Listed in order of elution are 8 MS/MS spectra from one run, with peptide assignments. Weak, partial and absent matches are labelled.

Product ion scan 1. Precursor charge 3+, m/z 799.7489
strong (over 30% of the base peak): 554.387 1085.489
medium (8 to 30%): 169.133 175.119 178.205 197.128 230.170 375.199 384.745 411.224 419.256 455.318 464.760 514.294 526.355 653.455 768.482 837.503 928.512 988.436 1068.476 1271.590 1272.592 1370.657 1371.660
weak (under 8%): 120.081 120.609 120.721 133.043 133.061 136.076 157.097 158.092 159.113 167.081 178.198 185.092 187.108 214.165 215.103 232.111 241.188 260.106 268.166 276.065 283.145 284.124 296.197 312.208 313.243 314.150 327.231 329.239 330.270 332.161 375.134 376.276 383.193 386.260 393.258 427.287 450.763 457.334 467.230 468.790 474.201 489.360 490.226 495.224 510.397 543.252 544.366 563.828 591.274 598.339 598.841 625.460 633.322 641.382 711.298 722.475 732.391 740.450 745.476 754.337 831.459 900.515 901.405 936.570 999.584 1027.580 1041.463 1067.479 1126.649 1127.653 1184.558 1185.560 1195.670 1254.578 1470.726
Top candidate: K[TMT6plex]PVVDC[Carbamidomethyl]VVSVPSFYTDAER
Estimated confidence: almost certain
Runners-up: none
Matched intensity: 78% | Protein match: Heat shock 70 kDa protein 4 (Hspa4, Q61316) | Observed mass: 2396.225 Da
Peak annotations:
imm. F	120.081
imm. C(cam)	133.043
imm. Y	136.076
internal-PS-CO	157.097
y1-NH3+	158.092
internal-VS-CO	159.113
internal-PS-H2O	167.081
internal-PV-CO	169.133
y1+	175.119
internal-PS	185.092
internal-VS	187.108
internal-PV	197.128
internal-VD	215.103
cleaved tag	230.170
internal-C[Carbamidomethyl]V-CO	232.111
internal-C[Carbamidomethyl]V	260.106
internal-DC[Carbamidomethyl]	276.065
internal-PVV	296.197
internal-PSF-H2O	314.150
b4++	327.231
a1+	330.270
internal-PSF	332.161
internal-VDC[Carbamidomethyl]	375.134
y3+	375.199
b5++	384.745
internal-PVVD	411.224
b2+	455.318
b6++	464.760
internal-VVDC[Carbamidomethyl]	474.201
y4+	490.226
internal-PSFY	495.224
b7++	514.294
y9++	543.252
b3+	554.387
b8++	563.828
y5+	591.274
b9-H2O++	598.339
b9-H2O++ 13C	598.841
a4+	625.460
b4+	653.455
internal-PSFYTD	711.298
y6+	754.337
b5+	768.482
a6+	900.515
y7+	901.405
b6+	928.512
y8+	988.436
a7+	999.584
b7+	1027.580
y9-H2O+	1067.479
y9-H2O+ 13C	1068.476
y9+	1085.489
b8+	1126.649
b8+ 13C	1127.653
y10+	1184.558
y10+ 13C	1185.560
b9-H2O+	1195.670
y11+	1271.590
y11+ 13C	1272.592
y12+	1370.657
y12+ 13C	1371.660

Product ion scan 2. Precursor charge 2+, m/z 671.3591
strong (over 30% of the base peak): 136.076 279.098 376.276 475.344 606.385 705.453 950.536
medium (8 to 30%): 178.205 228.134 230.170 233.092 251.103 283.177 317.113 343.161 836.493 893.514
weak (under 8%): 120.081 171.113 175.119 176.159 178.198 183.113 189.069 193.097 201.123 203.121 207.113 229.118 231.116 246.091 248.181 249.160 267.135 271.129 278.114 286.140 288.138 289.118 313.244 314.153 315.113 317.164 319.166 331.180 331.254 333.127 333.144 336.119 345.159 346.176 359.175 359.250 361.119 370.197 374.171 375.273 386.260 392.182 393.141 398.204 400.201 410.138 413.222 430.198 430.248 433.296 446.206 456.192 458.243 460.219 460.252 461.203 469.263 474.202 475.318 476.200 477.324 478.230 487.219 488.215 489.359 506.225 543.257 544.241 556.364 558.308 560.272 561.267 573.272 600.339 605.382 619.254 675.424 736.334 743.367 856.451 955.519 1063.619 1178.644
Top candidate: YDLGGMVMVK[TMT6plex]
Estimated confidence: almost certain
Runners-up: none
Matched intensity: 73% | Protein match: Nicotinate-nucleotide pyrophosphorylase [carboxylating] (Qprt, Q91X91) | Observed mass: 1340.704 Da
Peak annotations:
imm. Y	136.076
internal-LG	171.113
internal-GM	189.069
internal-DL-CO	201.123
internal-MV-CO	203.121
internal-LGG	228.134
internal-DL	229.118
cleaved tag	230.170
internal-MV	231.116
internal-GGM	246.091
a2+	251.103
b2+	279.098
internal-DLG	286.140
internal-GMV	288.138
internal-DLGG	343.161
internal-GGMV	345.159
internal-LGGM	359.175
y1-NH3+	359.250
b3-H2O+	374.171
y1+	376.276
b3+	392.182
y2+	475.344
a5+	478.230
b5-H2O+	488.215
b5+	506.225
y3+	606.385
b6-H2O+	619.254
y4+	705.453
b7+	736.334
y5+	836.493
y6+	893.514
y7+	950.536
y8+	1063.619
y9+	1178.644

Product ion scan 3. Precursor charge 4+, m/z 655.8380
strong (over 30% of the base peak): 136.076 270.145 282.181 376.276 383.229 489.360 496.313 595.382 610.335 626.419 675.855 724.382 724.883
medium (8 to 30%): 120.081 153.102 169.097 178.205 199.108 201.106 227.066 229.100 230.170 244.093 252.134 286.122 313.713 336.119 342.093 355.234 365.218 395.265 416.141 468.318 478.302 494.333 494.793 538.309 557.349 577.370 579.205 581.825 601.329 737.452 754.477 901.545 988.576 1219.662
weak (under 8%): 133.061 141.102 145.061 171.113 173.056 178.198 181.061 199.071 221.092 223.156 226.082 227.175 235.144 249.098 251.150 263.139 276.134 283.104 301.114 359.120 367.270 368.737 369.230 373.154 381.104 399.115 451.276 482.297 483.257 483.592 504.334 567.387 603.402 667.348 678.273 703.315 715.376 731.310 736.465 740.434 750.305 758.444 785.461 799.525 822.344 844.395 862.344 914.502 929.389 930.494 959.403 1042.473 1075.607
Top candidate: TPALIVYGDQDPMGSSSFQHLK[TMT6plex]
Estimated confidence: almost certain
Runners-up: none
Matched intensity: 84% | Protein match: Putative protein-lysine deacylase ABHD14B (Abhd14b, Q8VCR7) | Observed mass: 2619.323 Da
Peak annotations:
imm. F	120.081
imm. Y	136.076
internal-PA-CO	141.102
internal-GS	145.061
internal-PA	169.097
a2+	171.113
internal-GD	173.056
b2+	199.108
internal-PM-CO	201.106
internal-YG	221.092
internal-HL-CO	223.156
internal-LI	227.175
internal-PM	229.100
cleaved tag	230.170
internal-VY-CO	235.144
internal-DQ	244.093
internal-HL	251.150
b3-H2O+	252.134
internal-VY	263.139
b3+	270.145
internal-FQ	276.134
internal-PAL	282.181
internal-PMG	286.122
internal-GDQ	301.114
y3++	313.713
internal-YGD	336.119
a4+	355.234
internal-DQD	359.120
b4-H2O+	365.218
y4-NH3++	369.230
internal-PMGS	373.154
y1+	376.276
b4+	383.229
internal-PALI	395.265
internal-GDQD	416.141
y5++	451.276
a5+	468.318
b5-H2O+	478.302
y11+++	483.257
y11+++ 13C	483.592
y2+	489.360
internal-PALIV	494.333
y6++	494.793
b5+	496.313
y7++	538.309
a6+	567.387
b6-H2O+	577.370
y8++	581.825
b6+	595.382
y9-H2O++	601.329
y9++	610.335
y3+	626.419
y10-NH3++	667.348
y10++	675.855
y11-H2O++	715.376
y11++	724.382
y11++ 13C	724.883
y4-H2O+	736.465
y4-NH3+	737.452
b7-H2O+	740.434
y4+	754.477
b7+	758.444
y5+	901.545
b9+	930.494
y6+	988.576
y7+	1075.607
y9+	1219.662

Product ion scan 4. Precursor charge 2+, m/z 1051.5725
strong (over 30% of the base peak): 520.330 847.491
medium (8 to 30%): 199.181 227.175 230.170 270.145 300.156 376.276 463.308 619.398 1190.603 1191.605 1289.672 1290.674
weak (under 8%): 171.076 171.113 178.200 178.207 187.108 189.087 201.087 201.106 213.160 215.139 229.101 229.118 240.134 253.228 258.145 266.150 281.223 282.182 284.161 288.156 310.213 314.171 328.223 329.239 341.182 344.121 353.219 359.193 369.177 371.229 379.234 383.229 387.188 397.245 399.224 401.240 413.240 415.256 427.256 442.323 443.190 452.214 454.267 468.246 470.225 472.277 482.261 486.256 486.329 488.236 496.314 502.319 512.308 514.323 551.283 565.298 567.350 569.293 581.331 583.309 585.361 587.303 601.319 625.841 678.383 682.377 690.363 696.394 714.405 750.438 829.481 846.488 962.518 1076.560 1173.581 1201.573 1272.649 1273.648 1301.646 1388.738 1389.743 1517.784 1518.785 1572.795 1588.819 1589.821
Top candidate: LITSVAEVVNNDPMVGSK[TMT6plex]
Estimated confidence: almost certain
Runners-up: none
Matched intensity: 78% | Protein match: Glycogen phosphorylase, liver form (Pygl, Q9ET01) | Observed mass: 2101.130 Da
Peak annotations:
internal-TS-H2O	171.076
internal-VA	171.113
internal-SV	187.108
internal-TS	189.087
a2+	199.181
internal-AE	201.087
internal-PM-CO	201.106
internal-IT	215.139
b2+	227.175
internal-PM	229.101
internal-EV	229.118
cleaved tag	230.170
internal-SVA-H2O	240.134
internal-SVA	258.145
internal-TSV-H2O	270.145
internal-TSV	288.156
internal-VAE	300.156
b3-H2O+	310.213
b3+	328.223
internal-NND	344.121
internal-TSVA	359.193
y1+	376.276
internal-SVAE	387.188
b4-H2O+	397.245
internal-VAEV	399.224
internal-ITSV	401.240
b4+	415.256
internal-VNND	443.190
y2+	463.308
a5+	486.329
b5-H2O+	496.314
y3-H2O+	502.319
b5+	514.323
y3+	520.330
b6-H2O+	567.350
b6+	585.361
y4+	619.398
b7-H2O+	696.394
b7+	714.405
y5+	750.438
y6-H2O+	829.481
y6+	847.491
y7+	962.518
y8+	1076.560
y9-NH3+	1173.581
y9+	1190.603
y9+ 13C	1191.605
y10-NH3+	1272.649
y10-NH3+ 13C	1273.648
y10+	1289.672
y10+ 13C	1290.674
y11+	1388.738
y12+	1517.784
y12+ 13C	1518.785
y13+	1588.819

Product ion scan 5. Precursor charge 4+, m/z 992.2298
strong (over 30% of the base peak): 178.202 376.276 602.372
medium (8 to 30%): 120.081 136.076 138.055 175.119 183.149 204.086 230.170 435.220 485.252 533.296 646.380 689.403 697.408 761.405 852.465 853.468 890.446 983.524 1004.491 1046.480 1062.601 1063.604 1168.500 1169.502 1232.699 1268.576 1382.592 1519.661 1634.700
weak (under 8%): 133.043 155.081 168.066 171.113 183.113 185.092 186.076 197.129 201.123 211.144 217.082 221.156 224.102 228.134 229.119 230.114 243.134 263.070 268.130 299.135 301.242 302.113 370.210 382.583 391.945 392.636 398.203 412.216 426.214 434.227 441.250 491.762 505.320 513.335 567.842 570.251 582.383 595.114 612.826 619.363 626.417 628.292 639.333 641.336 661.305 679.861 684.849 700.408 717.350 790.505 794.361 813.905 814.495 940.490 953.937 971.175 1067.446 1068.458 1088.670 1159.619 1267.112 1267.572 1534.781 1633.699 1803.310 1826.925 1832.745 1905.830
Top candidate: [TMT6plex]-GM[Oxidation]VLDENSNNLTGAVISVTGIN[Deamidated]HDVTSGEHGDYFR isolated at M+1
Estimated confidence: about even
Runners-up: [TMT6plex]-GM[Oxidation]VLDENSNNLTGAVISVTGINHDVTSGEHGDYFR isolated at M+2, less likely; [TMT6plex]-GM[Oxidation]VLDENSN[Deamidated]NLTGAVISVTGINHDVTSGEHGDYFR isolated at M+1, less likely
A deamidated peptide is hard to tell from a heavier isotope of the unmodified one.
Protein match: Carboxypeptidase N catalytic chain (Cpn1, Q9JJN5) | Observed mass: 3964.890 Da (M+1 peak)
Peak annotations under the best match:
imm. F	120.081
imm. Y	136.076
y1+	175.119
internal-GAV	228.134
internal-TGA	230.114
cleaved tag	230.170
b2+	434.227
y3+	485.252
b3+	533.296
b4-CH4SO+	582.383
b4+	646.380
b5-CH4SO+	697.408
b5+	761.405
y6+	794.361
b6+	890.446
b7-CH4SO+	940.490
b7+	1004.491
y19++	1046.480
y9+	1067.446
y9+ 13C	1068.458
y10+	1168.500
y10+ 13C	1169.502
y24++	1267.112
y11+	1267.572
y11+ 13C	1268.576
y12+	1382.592
y13+	1519.661
y14+	1634.700
y17+	1905.830

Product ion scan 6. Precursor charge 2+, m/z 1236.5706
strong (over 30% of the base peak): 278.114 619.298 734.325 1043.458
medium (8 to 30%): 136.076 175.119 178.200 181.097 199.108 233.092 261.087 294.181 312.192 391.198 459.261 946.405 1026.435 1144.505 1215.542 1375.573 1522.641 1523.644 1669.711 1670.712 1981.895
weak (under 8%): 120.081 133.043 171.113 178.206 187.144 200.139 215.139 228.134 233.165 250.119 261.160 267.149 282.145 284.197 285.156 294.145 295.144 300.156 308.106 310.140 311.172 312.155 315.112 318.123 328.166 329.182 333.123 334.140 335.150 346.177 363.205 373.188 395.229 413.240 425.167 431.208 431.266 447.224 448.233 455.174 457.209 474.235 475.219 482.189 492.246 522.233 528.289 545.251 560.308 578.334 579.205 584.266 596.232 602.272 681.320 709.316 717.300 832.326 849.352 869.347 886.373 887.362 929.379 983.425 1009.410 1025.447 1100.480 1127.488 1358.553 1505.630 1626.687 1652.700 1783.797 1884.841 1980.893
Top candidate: YNLTPTIFFC[Carbamidomethyl]ATPPDDGNLC[Carbamidomethyl]R
Estimated confidence: almost certain
Runners-up: none
Matched intensity: 80% | Protein match: Sorbitol dehydrogenase (Sord, Q64442) | Observed mass: 2471.127 Da
Peak annotations:
imm. F	120.081
imm. C(cam)	133.043
imm. Y	136.076
internal-TP-CO	171.113
y1+	175.119
internal-TP-H2O	181.097
internal-LT-CO	187.144
internal-TP	199.108
internal-NL-CO	200.139
internal-LT	215.139
internal-NL	228.134
internal-IF-CO	233.165
a2+	250.119
b2-NH3+	261.087
internal-IF	261.160
internal-FF-CO	267.149
b2+	278.114
internal-TPT-H2O	282.145
internal-GNL	285.156
internal-LTP-H2O	294.181
internal-FF	295.144
internal-TPT	300.156
internal-FC[Carbamidomethyl]	308.106
internal-PPD	310.140
internal-NLT-H2O	311.172
internal-LTP	312.192
internal-C[Carbamidomethyl]AT-H2O	315.112
y2-NH3+	318.123
internal-NLT	329.182
internal-C[Carbamidomethyl]AT	333.123
y2+	335.150
a3+	363.205
b3-H2O+	373.188
b3+	391.198
internal-LTPT	413.240
internal-PPDD	425.167
y3-NH3+	431.208
y3+	448.233
internal-FFC[Carbamidomethyl]	455.174
internal-PTIF	459.261
b4-H2O+	474.235
b4-NH3+	475.219
internal-PPDDG	482.189
b4+	492.246
y4-NH3+	545.251
internal-PPDDGN	596.232
y5-NH3+	602.272
y5+	619.298
y6-NH3+	717.300
y6+	734.325
y7-NH3+	832.326
y7+	849.352
y8-NH3+	929.379
y8+	946.405
y9-H2O+	1025.447
y9-NH3+	1026.435
y9+	1043.458
y10-NH3+	1127.488
y10+	1144.505
y11+	1215.542
y12-NH3+	1358.553
y12+	1375.573
y13+	1522.641
y13+ 13C	1523.644
y14+	1669.711
y17+	1980.893

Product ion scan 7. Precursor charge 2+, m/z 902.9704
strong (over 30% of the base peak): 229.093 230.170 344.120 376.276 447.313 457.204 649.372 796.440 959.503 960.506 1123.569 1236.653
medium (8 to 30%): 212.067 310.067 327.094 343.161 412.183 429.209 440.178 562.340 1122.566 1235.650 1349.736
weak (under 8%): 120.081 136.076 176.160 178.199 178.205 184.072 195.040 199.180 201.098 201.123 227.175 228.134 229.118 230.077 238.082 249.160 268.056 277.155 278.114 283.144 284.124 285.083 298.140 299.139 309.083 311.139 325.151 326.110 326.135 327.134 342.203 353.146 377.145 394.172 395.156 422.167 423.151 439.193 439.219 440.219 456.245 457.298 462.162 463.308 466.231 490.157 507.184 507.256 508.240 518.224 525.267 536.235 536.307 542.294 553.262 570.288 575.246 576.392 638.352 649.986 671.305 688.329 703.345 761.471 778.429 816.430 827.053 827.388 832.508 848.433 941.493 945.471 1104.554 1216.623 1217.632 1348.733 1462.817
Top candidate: NNDLILYYFSDAK[TMT6plex]
Estimated confidence: almost certain
Runners-up: none
Matched intensity: 73% | Protein match: Long-chain-fatty-acid--CoA ligase 5 (Acsl5, Q8JZR0) | Observed mass: 1803.926 Da
Peak annotations:
imm. F	120.081
imm. Y	136.076
internal-LI-CO	199.180
a2+	201.098
internal-DL-CO	201.123
b2-NH3+	212.067
internal-LI	227.175
b2+	229.093
internal-DL	229.118
internal-ND	230.077
cleaved tag	230.170
internal-LY-CO	249.160
internal-LY	277.155
internal-YF-CO	283.144
internal-YY-CO	299.139
internal-YF	311.139
b3-H2O+	326.110
b3-NH3+	327.094
internal-YY	327.134
internal-DLI	342.203
internal-NDL	343.161
b3+	344.120
y1+	376.276
a4+	429.209
b4-H2O+	439.193
b4-NH3+	440.178
internal-LYY	440.219
y2+	447.313
internal-NDLI	456.245
b4+	457.204
a5+	542.294
b5-NH3+	553.262
y3+	562.340
b5+	570.288
y4+	649.372
y5-H2O+	778.429
y5+	796.440
y6-H2O+	941.493
y6+	959.503
y6+ 13C	960.506
y7-H2O+	1104.554
y7+	1122.566
y8-H2O+	1217.632
y8+	1235.650
y9+	1348.733

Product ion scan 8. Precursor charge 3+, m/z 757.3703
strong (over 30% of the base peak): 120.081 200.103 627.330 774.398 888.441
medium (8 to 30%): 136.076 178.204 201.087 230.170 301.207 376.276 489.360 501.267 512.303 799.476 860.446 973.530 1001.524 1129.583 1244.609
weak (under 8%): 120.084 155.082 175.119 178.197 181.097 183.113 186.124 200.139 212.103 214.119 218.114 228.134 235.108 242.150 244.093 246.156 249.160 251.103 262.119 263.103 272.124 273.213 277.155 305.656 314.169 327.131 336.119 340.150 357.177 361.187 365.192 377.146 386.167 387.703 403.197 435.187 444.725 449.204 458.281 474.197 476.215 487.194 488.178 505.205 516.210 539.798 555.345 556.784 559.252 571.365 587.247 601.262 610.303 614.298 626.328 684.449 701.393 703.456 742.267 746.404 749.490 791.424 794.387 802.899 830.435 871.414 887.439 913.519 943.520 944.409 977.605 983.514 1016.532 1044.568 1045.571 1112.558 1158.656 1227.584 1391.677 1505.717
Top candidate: [TMT6plex]-APNDFNLQDFNVGDYIQA
Estimated confidence: almost certain
Runners-up: none
Matched intensity: 74% | Protein match: Glycogen phosphorylase, liver form (Pygl, Q9ET01) | Observed mass: 2269.089 Da | Termini: one end was not made by the enzyme
Peak annotations:
imm. F	120.081
imm. Y	136.076
internal-NV-CO	186.124
y2-H2O+	200.103
internal-NL-CO	200.139
y2-NH3+	201.087
internal-PN	212.103
internal-NV	214.119
y2+	218.114
internal-NL	228.134
cleaved tag	230.170
internal-DF-CO	235.108
internal-LQ	242.150
internal-QD	244.093
internal-YI-CO	249.160
internal-FN	262.119
internal-DF	263.103
internal-VGD	272.124
a1+	273.213
internal-YI	277.155
b1+	301.207
y3-NH3+	314.169
internal-PND	327.131
internal-GDY	336.119
internal-LQD	357.177
internal-FNV	361.187
internal-NDF	377.146
internal-NVGD	386.167
internal-VGDY	435.187
internal-GDYI	449.204
internal-PNDF	474.197
internal-DFNV	476.215
internal-QDFN	505.205
b3+	512.303
b4-NH3+	610.303
b4+	627.330
a5+	746.404
b5+	774.398
a6+	860.446
b6-NH3+	871.414
b6+	888.441
a7+	973.530
b7-H2O+	983.514
b7+	1001.524
b8-NH3+	1112.558
b8+	1129.583
b9-NH3+	1227.584
b9+	1244.609
b10+	1391.677
b11+	1505.717

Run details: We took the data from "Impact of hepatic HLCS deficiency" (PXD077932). The sample was taken from Mus musculus. The sample: run type: fraction series; material: liver; genotype: Hlcs floxed; time: 24 h fasted; tmt mix: eGFP-injected control and iCre-injected Hlcs liver knockout; fraction: 2. Proteins were proteolysed with trypsin. Data were collected with HCD fragmentation on Orbitrap Fusion Lumos.